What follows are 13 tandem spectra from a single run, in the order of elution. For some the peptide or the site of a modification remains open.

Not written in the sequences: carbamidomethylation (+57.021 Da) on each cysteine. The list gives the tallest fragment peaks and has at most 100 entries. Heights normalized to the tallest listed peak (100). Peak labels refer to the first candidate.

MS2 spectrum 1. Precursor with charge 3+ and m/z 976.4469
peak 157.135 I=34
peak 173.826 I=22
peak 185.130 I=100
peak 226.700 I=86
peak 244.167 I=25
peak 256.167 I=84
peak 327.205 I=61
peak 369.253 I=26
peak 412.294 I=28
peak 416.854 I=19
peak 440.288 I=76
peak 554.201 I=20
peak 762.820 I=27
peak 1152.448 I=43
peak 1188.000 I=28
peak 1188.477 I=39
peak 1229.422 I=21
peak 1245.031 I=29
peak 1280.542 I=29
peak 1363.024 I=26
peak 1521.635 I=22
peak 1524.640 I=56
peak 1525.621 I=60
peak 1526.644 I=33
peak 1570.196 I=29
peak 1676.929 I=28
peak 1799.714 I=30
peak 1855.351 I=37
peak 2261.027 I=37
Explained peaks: 157.135 (a2), 185.130 (b2), 244.167 (y2), 256.167 (b3), 327.205 (int. AALA), 369.253 (b4), 412.294 (a5), 440.288 (b5), 762.820 (y12++), 1152.448 (y20++), 1188.000 (y21++), 1524.640 (y12), 1799.714 (y15)
Rank 1: LAALALASSENSSSTP(ox)EECEEM(ox)SEKPK, 0.35

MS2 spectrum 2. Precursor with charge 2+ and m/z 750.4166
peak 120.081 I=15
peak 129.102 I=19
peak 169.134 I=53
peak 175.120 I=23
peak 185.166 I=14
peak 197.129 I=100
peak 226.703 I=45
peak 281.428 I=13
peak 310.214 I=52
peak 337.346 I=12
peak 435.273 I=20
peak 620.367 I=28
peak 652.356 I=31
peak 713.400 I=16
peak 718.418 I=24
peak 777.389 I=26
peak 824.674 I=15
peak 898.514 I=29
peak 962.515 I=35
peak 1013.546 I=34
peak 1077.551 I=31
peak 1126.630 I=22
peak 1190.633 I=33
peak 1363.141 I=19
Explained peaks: 169.134 (a2), 175.120 (y1), 197.129 (b2), 310.214 (b3), 652.356 (y12++), 713.400 (y7-CH4SO), 718.418 (precursor-CH4SO++), 777.389 (y7), 898.514 (y9-CH4SO), 962.515 (y9), 1013.546 (y10-CH4SO), 1077.551 (y10), 1126.630 (y11-CH4SO), 1190.633 (y11)
Rank 1: PVILDGKDVVAM(ox)AR, 0.90

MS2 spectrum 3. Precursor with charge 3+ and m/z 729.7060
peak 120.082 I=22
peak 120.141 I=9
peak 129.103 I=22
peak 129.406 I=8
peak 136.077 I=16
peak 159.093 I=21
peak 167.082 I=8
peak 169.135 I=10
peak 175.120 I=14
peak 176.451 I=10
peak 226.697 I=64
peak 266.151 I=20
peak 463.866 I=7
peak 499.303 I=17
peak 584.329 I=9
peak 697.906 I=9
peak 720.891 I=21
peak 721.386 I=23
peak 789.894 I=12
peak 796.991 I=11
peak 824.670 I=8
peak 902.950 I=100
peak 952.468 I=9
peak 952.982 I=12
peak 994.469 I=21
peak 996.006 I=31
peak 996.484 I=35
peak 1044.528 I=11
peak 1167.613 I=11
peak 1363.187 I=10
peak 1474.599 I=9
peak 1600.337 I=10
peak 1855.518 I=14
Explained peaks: 159.093 (imm W), 169.135 (a2), 175.120 (y1), 266.151 (b3-H2O), 499.303 (y5), 789.894 (y14++), 902.950 (y16++), 952.468 (y17++), 996.006 (y18++), 1044.528 (y19++)
Rank 1: VPSVPETELTDQAWLPAGVR plus a sodium ion in place of a proton (+21.982 Da), site not determined, 0.40

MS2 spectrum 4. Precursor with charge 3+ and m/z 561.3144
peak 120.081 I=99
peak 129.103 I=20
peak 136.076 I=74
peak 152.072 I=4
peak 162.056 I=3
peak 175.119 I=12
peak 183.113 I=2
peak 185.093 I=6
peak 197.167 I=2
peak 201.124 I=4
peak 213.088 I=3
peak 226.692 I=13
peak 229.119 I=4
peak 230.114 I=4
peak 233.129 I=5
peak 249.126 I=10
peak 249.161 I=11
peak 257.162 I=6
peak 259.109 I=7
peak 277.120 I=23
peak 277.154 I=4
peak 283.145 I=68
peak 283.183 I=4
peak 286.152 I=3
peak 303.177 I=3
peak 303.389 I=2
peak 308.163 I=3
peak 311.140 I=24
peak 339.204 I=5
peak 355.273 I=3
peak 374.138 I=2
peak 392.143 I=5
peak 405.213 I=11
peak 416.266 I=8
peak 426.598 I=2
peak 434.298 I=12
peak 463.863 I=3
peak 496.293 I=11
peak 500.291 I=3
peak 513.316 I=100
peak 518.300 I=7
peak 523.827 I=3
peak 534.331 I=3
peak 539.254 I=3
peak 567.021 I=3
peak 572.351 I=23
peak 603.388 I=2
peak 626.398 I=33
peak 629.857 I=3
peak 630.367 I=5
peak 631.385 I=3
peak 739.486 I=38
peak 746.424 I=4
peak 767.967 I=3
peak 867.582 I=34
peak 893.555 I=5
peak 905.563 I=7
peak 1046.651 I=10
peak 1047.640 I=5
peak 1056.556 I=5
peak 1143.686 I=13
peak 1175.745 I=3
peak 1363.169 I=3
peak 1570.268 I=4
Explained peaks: none
Rank 1: none found

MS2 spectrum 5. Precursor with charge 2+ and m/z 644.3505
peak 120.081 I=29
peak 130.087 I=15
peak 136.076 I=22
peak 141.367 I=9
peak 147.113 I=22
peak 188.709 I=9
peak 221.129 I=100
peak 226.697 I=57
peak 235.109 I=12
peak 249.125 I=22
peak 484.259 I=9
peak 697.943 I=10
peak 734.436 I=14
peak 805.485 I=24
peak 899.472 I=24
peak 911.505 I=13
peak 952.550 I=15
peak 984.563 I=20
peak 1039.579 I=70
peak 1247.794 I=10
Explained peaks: 120.081 (imm F), 130.087 (y1-NH3), 147.113 (y1), 221.129 (a2), 235.109 (int. FS), 249.125 (b2), 734.436 (y6), 805.485 (y7), 952.550 (y8), 1039.579 (y9)
Rank 1: TFSFAIPLIEK, carrying a sodium ion in place of a proton (+21.982 Da) at an undetermined site, 0.90

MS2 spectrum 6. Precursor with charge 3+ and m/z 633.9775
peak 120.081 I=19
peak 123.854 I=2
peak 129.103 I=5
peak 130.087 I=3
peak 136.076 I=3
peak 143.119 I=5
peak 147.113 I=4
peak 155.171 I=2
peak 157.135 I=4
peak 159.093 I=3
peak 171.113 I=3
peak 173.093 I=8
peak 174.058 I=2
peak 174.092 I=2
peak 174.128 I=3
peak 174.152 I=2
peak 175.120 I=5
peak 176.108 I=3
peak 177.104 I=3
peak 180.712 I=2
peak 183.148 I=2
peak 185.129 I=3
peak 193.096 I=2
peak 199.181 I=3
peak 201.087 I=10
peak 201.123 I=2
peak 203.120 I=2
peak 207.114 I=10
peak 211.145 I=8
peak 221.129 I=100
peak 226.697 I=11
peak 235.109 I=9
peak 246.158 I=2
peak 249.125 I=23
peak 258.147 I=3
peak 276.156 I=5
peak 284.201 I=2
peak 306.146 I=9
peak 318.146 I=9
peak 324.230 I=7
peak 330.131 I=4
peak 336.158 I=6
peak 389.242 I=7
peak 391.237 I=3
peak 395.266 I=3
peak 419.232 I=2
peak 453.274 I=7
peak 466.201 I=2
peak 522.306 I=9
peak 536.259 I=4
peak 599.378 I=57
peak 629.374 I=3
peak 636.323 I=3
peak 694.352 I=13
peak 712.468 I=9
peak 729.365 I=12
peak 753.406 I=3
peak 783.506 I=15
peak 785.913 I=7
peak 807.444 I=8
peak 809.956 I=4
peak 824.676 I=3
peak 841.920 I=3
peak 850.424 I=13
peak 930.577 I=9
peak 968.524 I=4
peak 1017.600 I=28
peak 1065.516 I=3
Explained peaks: none
Rank 1: unassigned

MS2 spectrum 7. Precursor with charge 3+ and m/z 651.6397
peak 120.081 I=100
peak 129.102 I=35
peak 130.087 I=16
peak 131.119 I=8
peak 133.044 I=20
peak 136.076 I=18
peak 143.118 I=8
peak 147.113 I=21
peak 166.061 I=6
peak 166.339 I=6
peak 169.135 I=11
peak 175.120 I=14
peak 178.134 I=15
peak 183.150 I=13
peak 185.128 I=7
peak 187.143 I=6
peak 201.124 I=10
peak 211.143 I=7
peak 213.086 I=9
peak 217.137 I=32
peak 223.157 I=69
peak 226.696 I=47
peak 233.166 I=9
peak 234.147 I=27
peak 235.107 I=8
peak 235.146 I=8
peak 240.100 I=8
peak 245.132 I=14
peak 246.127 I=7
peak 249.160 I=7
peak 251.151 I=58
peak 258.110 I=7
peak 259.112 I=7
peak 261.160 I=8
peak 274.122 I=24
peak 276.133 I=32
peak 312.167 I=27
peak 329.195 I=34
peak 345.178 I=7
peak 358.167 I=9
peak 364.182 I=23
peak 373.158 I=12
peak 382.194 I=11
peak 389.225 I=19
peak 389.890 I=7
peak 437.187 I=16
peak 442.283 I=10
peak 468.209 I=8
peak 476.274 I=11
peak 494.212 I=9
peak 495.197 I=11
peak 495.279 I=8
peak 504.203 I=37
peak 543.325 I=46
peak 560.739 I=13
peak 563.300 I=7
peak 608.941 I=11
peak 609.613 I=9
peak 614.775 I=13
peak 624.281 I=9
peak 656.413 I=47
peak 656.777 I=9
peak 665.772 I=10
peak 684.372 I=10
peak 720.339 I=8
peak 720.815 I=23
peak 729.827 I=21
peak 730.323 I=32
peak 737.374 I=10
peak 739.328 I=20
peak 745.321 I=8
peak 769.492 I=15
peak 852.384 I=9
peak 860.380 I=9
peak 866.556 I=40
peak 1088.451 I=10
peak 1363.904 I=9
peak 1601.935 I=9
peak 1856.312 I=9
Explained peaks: 120.081 (imm F), 129.102 (y1-H2O), 130.087 (y1-NH3), 147.113 (y1), 223.157 (a2), 234.147 (y2), 251.151 (b2), 345.178 (y3-H2O), 364.182 (b3-H2O), 373.158 (b6++), 382.194 (b3), 476.274 (y4), 495.197 (b8-H2O++), 495.279 (b4), 504.203 (b8++), 560.739 (b9++), 720.339 (y6), 720.815 (y12-H2O++), 729.827 (y12++), 730.323 (b12-H2O++), 739.328 (b12++), 745.321 (b6), 860.380 (b14++)
Rank 1: HLMLPDFDLLEDIESK with a potassium ion in place of a proton (+37.956 Da); the site is not settled, 0.90

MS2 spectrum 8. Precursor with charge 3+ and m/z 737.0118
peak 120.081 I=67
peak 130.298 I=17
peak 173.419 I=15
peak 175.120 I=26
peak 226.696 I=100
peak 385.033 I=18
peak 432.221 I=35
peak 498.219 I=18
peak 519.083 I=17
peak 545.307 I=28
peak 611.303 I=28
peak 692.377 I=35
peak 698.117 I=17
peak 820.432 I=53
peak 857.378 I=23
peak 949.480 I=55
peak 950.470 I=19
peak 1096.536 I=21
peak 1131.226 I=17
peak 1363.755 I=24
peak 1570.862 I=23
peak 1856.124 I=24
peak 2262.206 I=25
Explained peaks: 120.081 (imm F), 175.120 (y1), 432.221 (y3), 498.219 (b5), 545.307 (y4), 611.303 (b6), 692.377 (y5), 820.432 (y6), 857.378 (b8), 949.480 (y7), 1096.536 (y8)
Rank 1: PVEDGIMDAANFEQFLQER, 0.99

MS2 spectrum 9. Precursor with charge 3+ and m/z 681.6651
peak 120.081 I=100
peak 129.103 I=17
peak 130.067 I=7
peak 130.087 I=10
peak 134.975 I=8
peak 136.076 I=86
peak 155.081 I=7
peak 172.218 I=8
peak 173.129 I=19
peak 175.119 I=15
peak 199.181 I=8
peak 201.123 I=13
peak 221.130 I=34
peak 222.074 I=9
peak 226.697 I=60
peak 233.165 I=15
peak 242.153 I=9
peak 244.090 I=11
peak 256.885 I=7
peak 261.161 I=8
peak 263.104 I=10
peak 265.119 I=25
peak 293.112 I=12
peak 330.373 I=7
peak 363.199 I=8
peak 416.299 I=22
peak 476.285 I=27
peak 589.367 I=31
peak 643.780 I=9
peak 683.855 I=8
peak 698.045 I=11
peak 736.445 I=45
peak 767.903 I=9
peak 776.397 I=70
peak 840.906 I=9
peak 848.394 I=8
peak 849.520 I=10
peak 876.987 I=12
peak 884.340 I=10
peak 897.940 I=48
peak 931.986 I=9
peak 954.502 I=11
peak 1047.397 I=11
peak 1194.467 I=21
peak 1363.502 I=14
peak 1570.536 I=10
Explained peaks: 120.081 (imm F), 136.076 (imm Y), 155.081 (int. PG), 173.129 (int. LS-CO), 175.119 (y1), 201.123 (int. LS), 221.130 (a2), 233.165 (int. FI-CO), 261.161 (int. FI), 363.199 (y3), 476.285 (y4), 589.367 (y5), 736.445 (y6), 776.397 (y13++), 840.906 (y14++), 849.520 (y7), 884.340 (b8), 897.940 (y15++), 1047.397 (b9), 1194.467 (b10)
Rank 1: TFNEPGSEYFIFLLSTR plus a sodium ion in place of a proton (+21.982 Da), site not determined, 0.90

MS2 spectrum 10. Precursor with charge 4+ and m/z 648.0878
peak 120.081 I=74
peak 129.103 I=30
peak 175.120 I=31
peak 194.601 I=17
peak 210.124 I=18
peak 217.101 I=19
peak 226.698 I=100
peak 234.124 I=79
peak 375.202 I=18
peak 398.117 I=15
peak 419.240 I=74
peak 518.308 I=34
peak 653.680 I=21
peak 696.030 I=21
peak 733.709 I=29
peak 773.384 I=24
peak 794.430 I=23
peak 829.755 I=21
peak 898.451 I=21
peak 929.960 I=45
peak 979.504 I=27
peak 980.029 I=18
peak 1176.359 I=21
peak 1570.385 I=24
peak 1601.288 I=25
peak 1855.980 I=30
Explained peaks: 120.081 (imm F), 175.120 (y1), 210.124 (y3++), 234.124 (a2), 375.202 (b3), 419.240 (y3), 518.308 (y4), 696.030 (y17+++), 773.384 (y12++), 794.430 (y6), 898.451 (b15++), 929.960 (y15++), 979.504 (y16++)
Rank 1: NFIEKVEALTKEELEFEVPFR plus a sodium ion in place of a proton (+21.982 Da), site not determined, 0.40

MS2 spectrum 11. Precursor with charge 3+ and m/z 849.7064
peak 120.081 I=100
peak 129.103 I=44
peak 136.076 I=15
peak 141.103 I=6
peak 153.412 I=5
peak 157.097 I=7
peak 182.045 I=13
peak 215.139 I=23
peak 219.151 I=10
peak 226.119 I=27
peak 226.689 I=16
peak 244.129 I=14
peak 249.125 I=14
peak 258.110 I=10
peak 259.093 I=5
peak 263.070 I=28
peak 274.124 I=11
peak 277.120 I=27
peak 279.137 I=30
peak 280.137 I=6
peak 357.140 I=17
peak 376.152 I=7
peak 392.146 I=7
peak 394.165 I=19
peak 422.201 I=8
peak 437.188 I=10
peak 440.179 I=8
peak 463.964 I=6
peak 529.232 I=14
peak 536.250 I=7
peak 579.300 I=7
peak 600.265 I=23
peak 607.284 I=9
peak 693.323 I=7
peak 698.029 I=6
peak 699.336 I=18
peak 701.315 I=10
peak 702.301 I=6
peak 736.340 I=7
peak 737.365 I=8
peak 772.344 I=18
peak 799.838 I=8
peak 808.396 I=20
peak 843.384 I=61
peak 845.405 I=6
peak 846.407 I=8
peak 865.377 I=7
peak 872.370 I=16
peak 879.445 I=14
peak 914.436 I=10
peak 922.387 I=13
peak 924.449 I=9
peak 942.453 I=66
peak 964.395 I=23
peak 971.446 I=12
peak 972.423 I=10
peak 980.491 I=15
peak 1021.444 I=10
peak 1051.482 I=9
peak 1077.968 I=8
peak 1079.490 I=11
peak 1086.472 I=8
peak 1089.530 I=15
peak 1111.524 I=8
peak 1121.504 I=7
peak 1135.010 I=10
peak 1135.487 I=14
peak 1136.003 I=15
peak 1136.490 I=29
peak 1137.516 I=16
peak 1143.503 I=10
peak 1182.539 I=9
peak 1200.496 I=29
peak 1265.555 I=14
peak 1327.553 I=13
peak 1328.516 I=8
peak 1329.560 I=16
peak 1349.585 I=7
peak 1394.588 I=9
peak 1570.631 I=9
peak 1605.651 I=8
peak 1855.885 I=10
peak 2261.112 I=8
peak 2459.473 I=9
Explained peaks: 120.081 (imm F), 215.139 (y2-CH4SO), 226.119 (b2-H2O), 244.129 (b2), 249.125 (int. FE-CO), 259.093 (int. EE), 263.070 (int. DM(ox)), 277.120 (int. FE), 279.137 (y2), 357.140 (int. PSGD), 376.152 (y3-H2O), 394.165 (y3), 422.201 (b9++), 536.250 (b11-H2O++), 600.265 (b6), 701.315 (b7), 772.344 (b8), 843.384 (b9), 872.370 (y7), 924.449 (b10-H2O), 942.453 (b10), 964.395 (b19++), 971.446 (y8), 1079.490 (y10-CH4SO), 1086.472 (y9), 1089.530 (b11), 1135.010 (b22++), 1143.503 (y10), 1200.496 (y11), 1265.555 (y12-CH4SO), 1329.560 (y12), 1394.588 (y13-CH4SO), 1605.651 (y14)
Rank 1: DKPSGDTAAVFEEGGDVDDLLDM(ox)I, carrying a sodium ion in place of a proton (+21.982 Da) at an undetermined site, 0.90

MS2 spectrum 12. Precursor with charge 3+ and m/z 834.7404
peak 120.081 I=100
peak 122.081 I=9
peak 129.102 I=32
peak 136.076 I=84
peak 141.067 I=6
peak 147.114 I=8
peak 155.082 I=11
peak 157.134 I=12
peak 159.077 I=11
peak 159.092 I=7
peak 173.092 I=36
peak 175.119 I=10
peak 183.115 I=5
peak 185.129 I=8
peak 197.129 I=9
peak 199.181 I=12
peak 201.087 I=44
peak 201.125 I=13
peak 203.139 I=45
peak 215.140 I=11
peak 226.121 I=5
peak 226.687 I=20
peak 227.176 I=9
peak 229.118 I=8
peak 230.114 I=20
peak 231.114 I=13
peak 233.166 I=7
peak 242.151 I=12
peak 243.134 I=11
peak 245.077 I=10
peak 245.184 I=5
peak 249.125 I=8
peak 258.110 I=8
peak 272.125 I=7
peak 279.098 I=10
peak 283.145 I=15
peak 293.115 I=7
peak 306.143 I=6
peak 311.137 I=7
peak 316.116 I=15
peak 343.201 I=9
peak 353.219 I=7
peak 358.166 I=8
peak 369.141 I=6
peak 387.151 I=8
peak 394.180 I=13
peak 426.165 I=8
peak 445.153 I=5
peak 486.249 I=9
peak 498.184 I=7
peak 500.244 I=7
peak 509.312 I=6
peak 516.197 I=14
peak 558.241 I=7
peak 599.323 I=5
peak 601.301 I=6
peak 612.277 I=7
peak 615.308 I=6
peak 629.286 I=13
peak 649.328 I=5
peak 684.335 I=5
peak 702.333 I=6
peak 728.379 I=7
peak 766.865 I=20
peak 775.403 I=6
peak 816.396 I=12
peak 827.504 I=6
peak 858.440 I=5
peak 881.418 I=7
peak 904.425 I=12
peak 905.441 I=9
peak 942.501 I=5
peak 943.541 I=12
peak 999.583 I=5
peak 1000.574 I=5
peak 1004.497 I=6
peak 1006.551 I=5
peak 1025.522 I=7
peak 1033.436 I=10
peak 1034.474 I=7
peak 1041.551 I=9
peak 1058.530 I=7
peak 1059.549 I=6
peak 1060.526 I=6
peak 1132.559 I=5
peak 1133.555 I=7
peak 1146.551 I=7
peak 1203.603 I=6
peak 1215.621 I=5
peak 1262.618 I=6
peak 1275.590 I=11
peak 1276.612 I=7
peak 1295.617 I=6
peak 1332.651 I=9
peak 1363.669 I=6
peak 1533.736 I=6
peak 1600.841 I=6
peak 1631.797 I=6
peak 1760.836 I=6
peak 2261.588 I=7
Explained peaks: 120.081 (imm F), 136.076 (imm Y), 141.067 (int. TG-H2O), 159.077 (int. TG), 173.092 (a2), 185.129 (y2-H2O), 201.087 (b2), 201.125 (int. EV-CO), 203.139 (y2), 215.140 (int. EI-CO), 229.118 (int. EV), 230.114 (int. TGA), 231.114 (int. FT-H2O), 242.151 (int. GAL), 243.134 (int. EI), 245.077 (int. DE), 249.125 (int. FT), 258.110 (int. QE), 272.125 (b3), 293.115 (int. EY), 306.143 (int. FTG), 316.116 (int. EAD), 343.201 (int. TGAL), 369.141 (b4-H2O), 387.151 (b4), 498.184 (b5-H2O), 516.197 (b5), 629.286 (b6), 702.333 (b12++), 766.865 (b13++), 816.396 (b14++), 1033.436 (b9), 1058.530 (y18++), 1146.551 (b10), 1275.590 (b11), 1631.797 (b14), 1760.836 (b15)
Rank 1: AEADEIFQELEKEVEYFTGALA, 0.90

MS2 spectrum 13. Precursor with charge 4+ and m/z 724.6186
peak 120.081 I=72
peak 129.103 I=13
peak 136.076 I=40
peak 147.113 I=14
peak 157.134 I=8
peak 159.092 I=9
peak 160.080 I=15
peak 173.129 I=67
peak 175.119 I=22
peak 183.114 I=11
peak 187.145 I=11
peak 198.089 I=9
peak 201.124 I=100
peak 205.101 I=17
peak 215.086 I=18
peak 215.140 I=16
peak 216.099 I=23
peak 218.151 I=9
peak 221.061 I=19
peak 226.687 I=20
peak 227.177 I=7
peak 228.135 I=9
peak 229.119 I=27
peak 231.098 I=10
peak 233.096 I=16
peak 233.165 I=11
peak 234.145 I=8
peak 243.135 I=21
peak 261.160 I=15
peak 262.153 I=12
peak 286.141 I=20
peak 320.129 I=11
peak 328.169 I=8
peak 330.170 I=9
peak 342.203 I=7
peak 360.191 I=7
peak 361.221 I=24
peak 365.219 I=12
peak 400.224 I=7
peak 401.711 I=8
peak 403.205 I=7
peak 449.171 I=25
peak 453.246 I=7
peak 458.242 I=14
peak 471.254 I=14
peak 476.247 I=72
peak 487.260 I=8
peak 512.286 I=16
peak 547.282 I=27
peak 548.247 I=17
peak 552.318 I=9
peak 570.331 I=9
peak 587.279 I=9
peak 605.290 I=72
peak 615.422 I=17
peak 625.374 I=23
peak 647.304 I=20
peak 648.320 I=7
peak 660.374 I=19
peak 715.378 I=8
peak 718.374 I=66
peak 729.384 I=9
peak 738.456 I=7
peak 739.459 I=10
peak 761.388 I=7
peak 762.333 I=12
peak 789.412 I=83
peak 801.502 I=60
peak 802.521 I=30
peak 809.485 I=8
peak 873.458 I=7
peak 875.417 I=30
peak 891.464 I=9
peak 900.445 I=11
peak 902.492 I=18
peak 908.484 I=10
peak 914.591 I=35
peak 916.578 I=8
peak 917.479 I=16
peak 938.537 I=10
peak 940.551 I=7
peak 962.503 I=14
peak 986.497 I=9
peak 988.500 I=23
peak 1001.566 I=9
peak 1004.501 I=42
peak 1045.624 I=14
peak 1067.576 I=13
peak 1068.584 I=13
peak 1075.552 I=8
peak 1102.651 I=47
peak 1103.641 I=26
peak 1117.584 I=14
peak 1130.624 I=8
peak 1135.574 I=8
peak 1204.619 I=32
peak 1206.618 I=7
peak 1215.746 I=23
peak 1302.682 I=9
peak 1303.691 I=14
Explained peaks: 120.081 (imm F), 175.119 (y1), 198.089 (int. NT-H2O), 201.124 (a2), 215.140 (int. LE-CO), 216.099 (int. NT), 221.061 (int. GM(diox)), 227.177 (int. LI), 228.135 (int. LN), 229.119 (b2), 231.098 (int. TE), 233.165 (int. IF-CO), 243.135 (int. LE), 261.160 (int. IF), 262.153 (y2), 286.141 (b3), 320.129 (int. GM(diox)V), 342.203 (int. DLI), 361.221 (y3), 449.171 (b4), 458.242 (y4-H2O), 476.247 (y4), 587.279 (y5-H2O), 605.290 (y5), 647.304 (b6), 718.374 (y6), 762.333 (b7), 789.412 (y7), 875.417 (b8), 900.445 (y8-NH3), 917.479 (y8), 986.497 (y9-H2O), 988.500 (b9), 1004.501 (y9), 1067.576 (y19++), 1117.584 (y10), 1135.574 (b10), 1204.619 (y11), 1303.691 (y12)
Rank 1: DLGM(diox)VVDLIFLNTEVSLSQALEDVSR, 0.90

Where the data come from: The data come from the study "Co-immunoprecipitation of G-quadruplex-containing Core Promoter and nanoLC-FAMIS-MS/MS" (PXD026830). Sample: Homo sapiens. Conditions of this sample: strain: HEK293T; material: nuclear extract; extract: pull-down with biotinylated G4-containing core promoter DNA; treatment: TMPyP4; dose: 20 µM. The enzyme used for digestion was trypsin. Note that the data were acquired on Orbitrap Exploris 480 with HCD fragmentation.